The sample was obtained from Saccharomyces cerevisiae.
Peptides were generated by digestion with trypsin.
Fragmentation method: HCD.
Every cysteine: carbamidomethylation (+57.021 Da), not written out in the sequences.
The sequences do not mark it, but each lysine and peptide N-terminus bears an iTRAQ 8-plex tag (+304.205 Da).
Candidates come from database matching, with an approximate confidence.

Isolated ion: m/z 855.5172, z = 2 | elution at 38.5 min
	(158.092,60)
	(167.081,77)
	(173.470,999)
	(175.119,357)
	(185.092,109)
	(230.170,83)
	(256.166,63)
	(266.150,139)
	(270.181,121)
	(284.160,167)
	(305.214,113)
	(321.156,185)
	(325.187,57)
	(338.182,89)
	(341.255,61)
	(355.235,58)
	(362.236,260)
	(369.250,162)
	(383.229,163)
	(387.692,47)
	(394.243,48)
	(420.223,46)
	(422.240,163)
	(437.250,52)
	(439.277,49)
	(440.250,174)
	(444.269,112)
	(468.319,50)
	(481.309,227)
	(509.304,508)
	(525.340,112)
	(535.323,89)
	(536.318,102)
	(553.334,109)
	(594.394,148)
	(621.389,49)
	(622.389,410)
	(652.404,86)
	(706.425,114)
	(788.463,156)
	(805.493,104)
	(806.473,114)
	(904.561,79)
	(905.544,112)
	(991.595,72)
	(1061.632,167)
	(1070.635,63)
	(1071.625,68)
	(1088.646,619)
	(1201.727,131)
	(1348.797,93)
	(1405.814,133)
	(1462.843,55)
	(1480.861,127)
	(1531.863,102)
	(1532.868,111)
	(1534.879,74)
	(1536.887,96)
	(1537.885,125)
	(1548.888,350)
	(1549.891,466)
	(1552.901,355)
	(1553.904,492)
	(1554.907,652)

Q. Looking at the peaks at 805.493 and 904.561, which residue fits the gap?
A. Between the peaks lies a gap of 99.068, matching valine (V), for which the residue mass is 99.068.

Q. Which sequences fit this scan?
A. GFLPSVVGIVVYR, near certain

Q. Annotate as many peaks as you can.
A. 175.119 y1+, 338.182 y2+, 437.250 y3+, 536.318 y4+, 706.425 y6+, 805.493 y7+, 904.561 y8+, 991.595 y9+, 1088.646 y10+, 1201.727 y11+, 1348.797 y12+, 362.236 b1+, 509.304 b2+, 622.389 b3+, 806.473 b5+, 905.544 b6+, 1061.632 b8+, 158.092 y1-NH3+, 321.156 y2-NH3+, 420.223 y3-NH3+, 444.269 y8-NH3++, 1070.635 y10-H2O+, 1071.625 y10-NH3+, 788.463 b5-H2O+, 481.309 a2+, 594.394 a3+, 167.081 int(PS-H2O), 185.092 int(PS), 256.166 int(VVG), 266.150 int(PSV-H2O), 270.181 int(VGI), 284.160 int(PSV), 369.250 int(VVGI), 383.229 int(PSVV), 440.250 int(PSVVG), 553.334 int(PSVVGI), 305.214 cleaved tag

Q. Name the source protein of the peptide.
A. ADP,ATP carrier protein 2 (PET9, P18239), residues 192 to 204.

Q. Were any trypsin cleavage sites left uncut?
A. Zero missed sites.